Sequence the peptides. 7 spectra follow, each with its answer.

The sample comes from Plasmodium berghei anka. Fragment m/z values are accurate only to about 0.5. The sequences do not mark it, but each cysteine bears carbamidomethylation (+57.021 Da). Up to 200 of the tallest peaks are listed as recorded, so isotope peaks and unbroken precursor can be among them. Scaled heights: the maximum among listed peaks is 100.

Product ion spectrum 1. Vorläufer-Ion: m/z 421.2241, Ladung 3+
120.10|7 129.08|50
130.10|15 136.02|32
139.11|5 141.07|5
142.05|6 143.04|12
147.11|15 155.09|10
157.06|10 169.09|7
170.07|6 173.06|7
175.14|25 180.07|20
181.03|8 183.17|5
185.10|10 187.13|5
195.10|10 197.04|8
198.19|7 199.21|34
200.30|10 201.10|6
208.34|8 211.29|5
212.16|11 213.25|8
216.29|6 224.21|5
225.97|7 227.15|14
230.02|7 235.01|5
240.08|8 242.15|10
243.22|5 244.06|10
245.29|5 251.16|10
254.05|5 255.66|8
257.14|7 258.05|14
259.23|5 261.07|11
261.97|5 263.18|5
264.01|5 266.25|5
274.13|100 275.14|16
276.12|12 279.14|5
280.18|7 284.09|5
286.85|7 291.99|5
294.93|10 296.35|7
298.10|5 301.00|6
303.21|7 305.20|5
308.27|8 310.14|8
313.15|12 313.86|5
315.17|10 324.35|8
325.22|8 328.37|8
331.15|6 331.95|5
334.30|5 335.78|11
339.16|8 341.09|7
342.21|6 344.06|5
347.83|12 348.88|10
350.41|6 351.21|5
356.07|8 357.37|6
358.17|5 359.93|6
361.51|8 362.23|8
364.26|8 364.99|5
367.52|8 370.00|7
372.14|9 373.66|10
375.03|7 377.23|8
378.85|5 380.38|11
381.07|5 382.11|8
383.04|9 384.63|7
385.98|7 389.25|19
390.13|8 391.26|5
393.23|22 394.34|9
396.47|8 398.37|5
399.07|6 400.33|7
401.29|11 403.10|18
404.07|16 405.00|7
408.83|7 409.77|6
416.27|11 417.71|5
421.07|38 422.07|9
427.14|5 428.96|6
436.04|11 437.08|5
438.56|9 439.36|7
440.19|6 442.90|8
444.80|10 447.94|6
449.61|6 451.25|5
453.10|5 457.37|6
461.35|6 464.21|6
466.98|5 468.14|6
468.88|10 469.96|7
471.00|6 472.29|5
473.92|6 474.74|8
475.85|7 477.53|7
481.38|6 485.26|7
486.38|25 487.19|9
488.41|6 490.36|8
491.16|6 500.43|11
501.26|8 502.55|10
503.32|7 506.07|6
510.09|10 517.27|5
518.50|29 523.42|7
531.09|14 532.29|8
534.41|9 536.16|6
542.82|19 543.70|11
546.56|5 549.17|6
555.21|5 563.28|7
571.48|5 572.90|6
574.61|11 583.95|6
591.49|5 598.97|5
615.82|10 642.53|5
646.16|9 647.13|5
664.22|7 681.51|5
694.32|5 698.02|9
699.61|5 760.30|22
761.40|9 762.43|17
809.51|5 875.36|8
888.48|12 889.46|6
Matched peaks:
y1: 175.14
y2: 274.13
y3: 389.25
y4: 517.27
y6: 760.30
y7: 888.48
y7++: 444.80
y8++: 518.50
b2: 227.15
y1-H2O: 157.06
a2: 199.21
y6 isotope: 761.40
y7 isotope: 889.46
Sequence: IIM(ox)QNEKDVR, very strong
PTMs: oxidation on M3
Elemental formula: C52H92N16O18S
Order not fixed by the main ion series: N5-E6

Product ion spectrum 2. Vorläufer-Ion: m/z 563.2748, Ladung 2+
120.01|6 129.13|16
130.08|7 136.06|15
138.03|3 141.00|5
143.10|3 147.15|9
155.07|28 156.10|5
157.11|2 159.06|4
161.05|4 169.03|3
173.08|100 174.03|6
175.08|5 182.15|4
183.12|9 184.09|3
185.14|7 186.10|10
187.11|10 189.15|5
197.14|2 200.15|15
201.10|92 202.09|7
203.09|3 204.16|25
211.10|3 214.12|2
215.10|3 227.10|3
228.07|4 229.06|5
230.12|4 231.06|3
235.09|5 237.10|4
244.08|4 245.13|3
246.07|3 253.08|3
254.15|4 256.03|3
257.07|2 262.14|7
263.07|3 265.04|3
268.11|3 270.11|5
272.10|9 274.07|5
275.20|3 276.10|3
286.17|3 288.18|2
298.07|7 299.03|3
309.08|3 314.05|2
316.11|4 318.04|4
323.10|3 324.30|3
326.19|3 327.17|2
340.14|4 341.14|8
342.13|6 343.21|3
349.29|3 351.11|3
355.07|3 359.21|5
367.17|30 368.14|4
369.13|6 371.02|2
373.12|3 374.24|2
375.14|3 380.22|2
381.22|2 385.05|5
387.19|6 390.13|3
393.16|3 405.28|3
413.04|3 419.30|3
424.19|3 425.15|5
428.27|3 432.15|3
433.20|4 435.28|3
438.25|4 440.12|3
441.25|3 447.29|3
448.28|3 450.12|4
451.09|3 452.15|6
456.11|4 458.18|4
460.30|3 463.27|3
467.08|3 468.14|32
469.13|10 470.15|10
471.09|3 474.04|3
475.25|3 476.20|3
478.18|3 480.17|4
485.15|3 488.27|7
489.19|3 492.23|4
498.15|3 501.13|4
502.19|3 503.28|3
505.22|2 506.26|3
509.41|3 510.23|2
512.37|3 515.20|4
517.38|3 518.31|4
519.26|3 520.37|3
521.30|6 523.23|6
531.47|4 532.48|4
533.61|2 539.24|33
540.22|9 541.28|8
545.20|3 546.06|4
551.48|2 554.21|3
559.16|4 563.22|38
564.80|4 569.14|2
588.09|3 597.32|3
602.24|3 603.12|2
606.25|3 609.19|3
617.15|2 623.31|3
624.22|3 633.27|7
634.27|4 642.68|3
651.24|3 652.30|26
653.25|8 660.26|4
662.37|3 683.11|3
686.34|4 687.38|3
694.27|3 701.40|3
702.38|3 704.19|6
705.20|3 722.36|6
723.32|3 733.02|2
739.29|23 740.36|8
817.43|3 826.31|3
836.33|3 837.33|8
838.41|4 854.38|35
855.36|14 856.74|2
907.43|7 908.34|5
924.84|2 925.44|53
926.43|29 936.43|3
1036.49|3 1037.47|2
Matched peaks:
y1: 147.15
y2: 204.16
y3: 367.17
y4: 468.14
y5: 539.24
y6: 652.30
y7: 739.29
y8: 854.38
y9: 925.44
b2: 201.10
b3: 272.10
b4: 387.19
y1-H2O: 129.13
y2-H2O: 186.10
b2-H2O: 183.12
b4-H2O: 369.13
b5-H2O: 456.11
a2: 173.08
a3: 244.08
Y immonium: 136.06
y3 isotope: 368.14
y4 isotope: 469.13
y5 isotope: 540.22
y6 isotope: 653.25
y7 isotope: 740.36
y8 isotope: 855.36
y9 isotope: 926.43
Sequence: AEAN(deam)SLATYGK, very strong
PTMs: deamidation on N4
Elemental formula: C48H76N12O19
Order not fixed by the main ion series: A1-E2

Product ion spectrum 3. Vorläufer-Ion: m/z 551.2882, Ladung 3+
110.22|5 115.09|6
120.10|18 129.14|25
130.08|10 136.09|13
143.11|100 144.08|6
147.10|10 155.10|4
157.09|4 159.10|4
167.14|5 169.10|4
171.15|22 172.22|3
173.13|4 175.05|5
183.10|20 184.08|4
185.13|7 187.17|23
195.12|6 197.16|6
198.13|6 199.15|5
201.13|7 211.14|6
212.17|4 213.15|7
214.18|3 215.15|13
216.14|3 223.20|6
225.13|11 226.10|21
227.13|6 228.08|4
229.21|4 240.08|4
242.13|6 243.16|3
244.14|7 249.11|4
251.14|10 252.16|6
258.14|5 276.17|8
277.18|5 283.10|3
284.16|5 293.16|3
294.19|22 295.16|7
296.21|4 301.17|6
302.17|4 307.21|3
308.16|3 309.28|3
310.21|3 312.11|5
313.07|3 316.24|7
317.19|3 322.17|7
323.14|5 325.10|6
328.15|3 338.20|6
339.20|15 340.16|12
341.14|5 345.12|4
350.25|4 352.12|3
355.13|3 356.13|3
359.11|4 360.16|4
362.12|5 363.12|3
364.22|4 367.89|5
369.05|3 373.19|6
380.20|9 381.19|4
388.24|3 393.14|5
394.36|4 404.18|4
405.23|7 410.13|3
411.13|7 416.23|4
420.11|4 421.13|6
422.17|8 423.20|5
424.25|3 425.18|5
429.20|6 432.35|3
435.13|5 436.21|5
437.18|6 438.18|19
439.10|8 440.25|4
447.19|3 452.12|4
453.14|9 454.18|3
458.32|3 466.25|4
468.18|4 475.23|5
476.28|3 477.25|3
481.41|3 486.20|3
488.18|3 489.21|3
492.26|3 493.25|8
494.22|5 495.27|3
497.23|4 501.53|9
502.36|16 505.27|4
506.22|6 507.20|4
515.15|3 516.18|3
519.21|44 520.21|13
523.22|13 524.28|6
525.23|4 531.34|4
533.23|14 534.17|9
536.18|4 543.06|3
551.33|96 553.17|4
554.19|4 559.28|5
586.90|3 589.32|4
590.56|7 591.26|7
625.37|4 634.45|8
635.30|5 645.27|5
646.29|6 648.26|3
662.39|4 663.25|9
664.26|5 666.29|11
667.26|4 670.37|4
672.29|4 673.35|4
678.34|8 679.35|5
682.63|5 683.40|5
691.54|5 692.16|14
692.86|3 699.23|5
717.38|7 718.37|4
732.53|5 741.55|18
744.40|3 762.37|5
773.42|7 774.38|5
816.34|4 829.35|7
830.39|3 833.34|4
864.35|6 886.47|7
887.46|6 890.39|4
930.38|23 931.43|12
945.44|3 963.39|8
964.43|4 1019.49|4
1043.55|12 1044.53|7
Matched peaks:
y1: 147.10
y2: 294.19
y3: 422.17
y4: 519.21
y5: 666.29
y6: 829.35
y7: 930.38
y8: 1043.55
y10++: 634.45
y11++: 692.16
y12++: 741.55
b2: 171.15
y1-H2O: 129.14
a2: 143.11
F immonium: 120.10
Y immonium: 136.09
y4 isotope: 520.21
y5 isotope: 667.26
y6 isotope: 830.39
y7 isotope: 931.43
y8 isotope: 1044.53
Sequence: GLVN(deam)SHLTYFPQFK, very strong
PTMs: deamidation on N4
Elemental formula: C79H114N18O21
Order not fixed by the main ion series: G1-L2, S5-H6

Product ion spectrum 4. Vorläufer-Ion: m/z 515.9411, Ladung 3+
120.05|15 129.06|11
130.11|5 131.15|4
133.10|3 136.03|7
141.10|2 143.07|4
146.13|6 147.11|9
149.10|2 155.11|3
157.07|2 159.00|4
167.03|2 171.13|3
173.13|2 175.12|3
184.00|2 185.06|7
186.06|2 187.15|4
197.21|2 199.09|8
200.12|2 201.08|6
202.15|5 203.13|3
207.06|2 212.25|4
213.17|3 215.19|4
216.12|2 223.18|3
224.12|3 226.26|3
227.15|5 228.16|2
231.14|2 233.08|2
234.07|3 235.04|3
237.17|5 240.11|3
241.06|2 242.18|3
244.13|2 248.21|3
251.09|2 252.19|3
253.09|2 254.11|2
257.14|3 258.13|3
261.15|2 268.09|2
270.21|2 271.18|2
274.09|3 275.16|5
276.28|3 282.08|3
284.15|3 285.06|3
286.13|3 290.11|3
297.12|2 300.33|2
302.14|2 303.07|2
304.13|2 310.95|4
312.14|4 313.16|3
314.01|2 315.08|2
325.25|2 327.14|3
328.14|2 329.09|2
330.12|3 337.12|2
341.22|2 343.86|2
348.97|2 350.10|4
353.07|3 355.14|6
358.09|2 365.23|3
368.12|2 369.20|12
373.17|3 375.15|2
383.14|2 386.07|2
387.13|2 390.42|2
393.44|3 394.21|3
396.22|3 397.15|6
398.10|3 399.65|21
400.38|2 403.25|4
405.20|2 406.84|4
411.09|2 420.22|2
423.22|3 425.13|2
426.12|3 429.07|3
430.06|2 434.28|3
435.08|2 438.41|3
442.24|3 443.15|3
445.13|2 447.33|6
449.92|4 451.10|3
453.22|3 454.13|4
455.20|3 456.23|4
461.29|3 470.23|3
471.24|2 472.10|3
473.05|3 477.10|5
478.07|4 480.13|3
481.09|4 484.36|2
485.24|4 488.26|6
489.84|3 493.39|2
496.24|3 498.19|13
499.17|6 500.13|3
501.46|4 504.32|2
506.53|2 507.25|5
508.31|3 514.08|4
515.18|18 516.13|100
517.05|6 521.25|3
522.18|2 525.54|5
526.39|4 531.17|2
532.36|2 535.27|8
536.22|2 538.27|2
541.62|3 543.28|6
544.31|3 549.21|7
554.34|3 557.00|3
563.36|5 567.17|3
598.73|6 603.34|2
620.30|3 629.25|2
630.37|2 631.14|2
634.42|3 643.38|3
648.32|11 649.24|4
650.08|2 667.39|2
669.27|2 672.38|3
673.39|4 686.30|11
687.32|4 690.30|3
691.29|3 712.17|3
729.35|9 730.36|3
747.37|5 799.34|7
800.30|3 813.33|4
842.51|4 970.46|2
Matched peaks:
y1: 147.11
y2: 234.07
y3: 397.15
y3++: 199.09
y5: 686.30
y6: 799.34
b2: 251.09
b5: 535.27
y1-H2O: 129.06
a2: 223.18
b6 or y11++: 648.32
Y immonium: 136.03
b5 isotope: 536.22
y5 isotope: 687.32
y6 isotope: 800.30
Sequence: IHVQGLVICEYSK, very strong
PTMs: only the fixed ones
Elemental formula: C69H112N18O20S
Order not fixed by the main ion series: I1-H2, V3-G5, L6-V7, C9-E10

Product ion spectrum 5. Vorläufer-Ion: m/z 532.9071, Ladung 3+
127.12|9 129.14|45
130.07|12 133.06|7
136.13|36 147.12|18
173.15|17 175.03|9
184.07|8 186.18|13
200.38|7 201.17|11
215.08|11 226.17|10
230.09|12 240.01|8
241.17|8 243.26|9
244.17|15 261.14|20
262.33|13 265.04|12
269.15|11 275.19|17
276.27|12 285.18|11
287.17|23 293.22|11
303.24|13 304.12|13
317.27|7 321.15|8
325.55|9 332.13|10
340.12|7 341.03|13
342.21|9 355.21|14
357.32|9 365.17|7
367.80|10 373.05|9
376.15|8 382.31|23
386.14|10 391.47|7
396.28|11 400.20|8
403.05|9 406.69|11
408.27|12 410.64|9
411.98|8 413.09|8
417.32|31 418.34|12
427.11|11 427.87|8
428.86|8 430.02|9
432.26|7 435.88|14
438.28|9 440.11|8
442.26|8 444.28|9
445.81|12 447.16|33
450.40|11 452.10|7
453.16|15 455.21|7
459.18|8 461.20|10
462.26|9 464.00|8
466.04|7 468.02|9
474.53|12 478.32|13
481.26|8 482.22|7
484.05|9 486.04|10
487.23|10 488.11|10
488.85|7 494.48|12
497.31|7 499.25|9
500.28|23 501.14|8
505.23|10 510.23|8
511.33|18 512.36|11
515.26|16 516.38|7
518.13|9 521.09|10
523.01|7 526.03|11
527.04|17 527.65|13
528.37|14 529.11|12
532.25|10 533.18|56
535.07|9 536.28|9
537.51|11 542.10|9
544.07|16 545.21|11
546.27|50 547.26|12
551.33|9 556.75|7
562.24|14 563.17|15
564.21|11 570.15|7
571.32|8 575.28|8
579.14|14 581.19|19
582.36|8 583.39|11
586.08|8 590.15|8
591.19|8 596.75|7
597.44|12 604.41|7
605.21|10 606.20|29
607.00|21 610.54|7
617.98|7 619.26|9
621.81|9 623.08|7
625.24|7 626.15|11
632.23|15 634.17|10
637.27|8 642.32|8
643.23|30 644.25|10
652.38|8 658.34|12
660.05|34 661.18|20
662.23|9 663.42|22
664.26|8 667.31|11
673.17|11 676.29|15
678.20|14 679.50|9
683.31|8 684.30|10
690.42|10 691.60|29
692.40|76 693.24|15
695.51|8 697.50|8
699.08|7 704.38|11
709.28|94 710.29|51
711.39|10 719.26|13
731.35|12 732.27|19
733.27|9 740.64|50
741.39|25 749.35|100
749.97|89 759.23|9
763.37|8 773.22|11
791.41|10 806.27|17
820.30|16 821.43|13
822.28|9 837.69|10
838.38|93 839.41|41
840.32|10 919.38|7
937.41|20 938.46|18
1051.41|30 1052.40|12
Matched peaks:
y1: 147.12
y2: 303.24
y3: 417.32
y5: 709.28
y6: 838.38
y7: 937.41
y10++: 663.42
y12++: 749.35
b2: 215.08
b4: 386.14
b6: 660.05
b7: 759.23
y1-H2O: 129.14
y3-NH3: 400.20
y4 or b5: 546.27
b9 or y8: 1051.41
Y immonium: 136.13
y3 isotope: 418.34
y5 isotope: 710.29
y6 isotope: 839.41
Sequence: VN(deam)GNCNVEYENRK, very strong
PTMs: deamidation on N2
Elemental formula: C64H101N21O25S
Order not fixed by the main ion series: C5-N6, Y9-E10

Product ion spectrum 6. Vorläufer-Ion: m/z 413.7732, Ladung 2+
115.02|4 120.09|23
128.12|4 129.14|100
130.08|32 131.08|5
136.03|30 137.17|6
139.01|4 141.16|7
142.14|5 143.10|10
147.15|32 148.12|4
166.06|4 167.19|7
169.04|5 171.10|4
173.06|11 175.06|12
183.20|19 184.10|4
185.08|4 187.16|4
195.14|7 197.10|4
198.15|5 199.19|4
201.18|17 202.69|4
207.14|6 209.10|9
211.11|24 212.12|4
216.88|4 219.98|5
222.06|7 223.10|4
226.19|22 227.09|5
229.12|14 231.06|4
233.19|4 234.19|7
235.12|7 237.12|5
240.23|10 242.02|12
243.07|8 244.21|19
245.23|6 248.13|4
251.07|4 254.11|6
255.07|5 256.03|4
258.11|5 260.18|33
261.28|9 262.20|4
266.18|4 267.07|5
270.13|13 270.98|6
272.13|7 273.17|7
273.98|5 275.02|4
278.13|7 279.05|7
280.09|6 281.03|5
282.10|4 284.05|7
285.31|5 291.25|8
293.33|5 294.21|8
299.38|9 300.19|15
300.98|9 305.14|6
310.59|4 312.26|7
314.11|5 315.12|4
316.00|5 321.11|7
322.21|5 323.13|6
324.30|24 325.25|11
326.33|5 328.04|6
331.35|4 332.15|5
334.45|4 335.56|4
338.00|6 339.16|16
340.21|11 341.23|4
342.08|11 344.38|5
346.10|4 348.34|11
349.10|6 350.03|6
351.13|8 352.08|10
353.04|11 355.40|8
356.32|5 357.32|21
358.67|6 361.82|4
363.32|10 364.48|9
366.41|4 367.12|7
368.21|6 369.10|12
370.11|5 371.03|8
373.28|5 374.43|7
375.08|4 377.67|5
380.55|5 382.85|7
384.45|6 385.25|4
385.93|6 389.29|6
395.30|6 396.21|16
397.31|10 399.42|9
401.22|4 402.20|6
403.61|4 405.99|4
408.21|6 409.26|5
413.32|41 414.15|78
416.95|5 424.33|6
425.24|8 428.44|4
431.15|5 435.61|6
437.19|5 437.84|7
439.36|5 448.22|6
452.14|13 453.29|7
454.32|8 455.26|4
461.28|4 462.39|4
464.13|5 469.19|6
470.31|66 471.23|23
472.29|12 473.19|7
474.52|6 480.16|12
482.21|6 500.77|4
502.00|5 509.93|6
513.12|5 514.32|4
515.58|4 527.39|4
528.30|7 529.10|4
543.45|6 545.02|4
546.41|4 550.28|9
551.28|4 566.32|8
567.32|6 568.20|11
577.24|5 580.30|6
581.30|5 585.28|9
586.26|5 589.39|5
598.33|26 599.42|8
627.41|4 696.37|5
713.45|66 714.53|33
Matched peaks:
y1: 147.15
y2: 260.18
y4: 470.31
y5: 598.33
y6: 713.45
b2: 229.12
y1-H2O: 129.14
b2-H2O: 211.11
b3-H2O: 339.16
b5-NH3: 550.28
a2: 201.18
y4 isotope: 471.23
b5-NH3 isotope: 551.28
y5 isotope: 599.42
y6 isotope: 714.53
Sequence: IN(deam)KLPIK, very strong
PTMs: deamidation on N2
Elemental formula: C39H71N9O10
Order not fixed by the main ion series: L4-P5

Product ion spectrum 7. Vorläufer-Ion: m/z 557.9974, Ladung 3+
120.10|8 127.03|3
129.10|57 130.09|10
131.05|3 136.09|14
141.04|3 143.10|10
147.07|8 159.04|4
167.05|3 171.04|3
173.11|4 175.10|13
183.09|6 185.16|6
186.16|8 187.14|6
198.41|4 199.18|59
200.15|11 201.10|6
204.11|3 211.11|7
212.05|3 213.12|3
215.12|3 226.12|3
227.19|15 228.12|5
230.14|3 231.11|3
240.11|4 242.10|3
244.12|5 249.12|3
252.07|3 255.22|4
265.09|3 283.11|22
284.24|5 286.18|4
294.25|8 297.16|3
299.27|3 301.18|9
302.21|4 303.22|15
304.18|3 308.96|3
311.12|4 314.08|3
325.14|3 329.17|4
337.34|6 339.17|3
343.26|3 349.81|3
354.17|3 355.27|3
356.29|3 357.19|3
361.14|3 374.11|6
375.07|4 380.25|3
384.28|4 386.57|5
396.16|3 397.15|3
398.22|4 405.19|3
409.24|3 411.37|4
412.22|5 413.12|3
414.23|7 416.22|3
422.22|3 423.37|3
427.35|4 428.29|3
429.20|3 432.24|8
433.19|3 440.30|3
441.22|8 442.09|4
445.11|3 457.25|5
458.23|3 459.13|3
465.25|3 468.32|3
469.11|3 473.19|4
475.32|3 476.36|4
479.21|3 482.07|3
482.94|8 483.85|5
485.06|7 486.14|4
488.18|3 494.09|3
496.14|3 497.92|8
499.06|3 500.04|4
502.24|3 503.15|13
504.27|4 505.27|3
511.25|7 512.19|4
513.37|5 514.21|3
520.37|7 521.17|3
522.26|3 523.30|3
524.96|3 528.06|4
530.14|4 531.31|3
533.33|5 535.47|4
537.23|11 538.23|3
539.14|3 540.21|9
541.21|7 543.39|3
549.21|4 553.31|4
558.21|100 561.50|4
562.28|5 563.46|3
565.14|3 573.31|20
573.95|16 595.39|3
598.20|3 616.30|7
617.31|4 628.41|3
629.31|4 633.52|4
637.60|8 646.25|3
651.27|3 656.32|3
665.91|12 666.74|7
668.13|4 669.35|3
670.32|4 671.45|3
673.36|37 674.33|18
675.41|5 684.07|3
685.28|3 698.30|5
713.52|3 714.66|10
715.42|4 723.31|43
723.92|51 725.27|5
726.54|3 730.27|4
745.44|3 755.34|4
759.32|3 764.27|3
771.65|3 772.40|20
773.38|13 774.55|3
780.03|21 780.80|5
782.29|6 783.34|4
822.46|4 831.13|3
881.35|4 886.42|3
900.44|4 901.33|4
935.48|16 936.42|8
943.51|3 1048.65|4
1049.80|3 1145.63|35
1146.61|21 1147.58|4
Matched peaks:
y1: 175.10
y2: 303.22
y3: 432.24
y4: 503.15
y5: 616.30
y6: 673.36
y6++: 337.34
y7: 772.40
y7++: 386.57
y8: 935.48
y9: 1048.65
y10: 1145.63
y10++: 573.31
y11++: 637.60
y12++: 665.91
y13++: 723.31
y14++: 780.03
b2: 227.19
b8: 900.44
y3-H2O: 414.23
a2: 199.18
Y immonium: 136.09
y3 isotope: 433.19
y4 isotope: 504.27
y5 isotope: 617.31
y6 isotope: 674.33
y8 isotope: 936.42
y9 isotope: 1049.80
y10 isotope: 1146.61
Sequence: IIN(deam)GKPLYVGLAEKR, very strong
PTMs: deamidation on N3
Elemental formula: C77H130N20O21
Order not fixed by the main ion series: none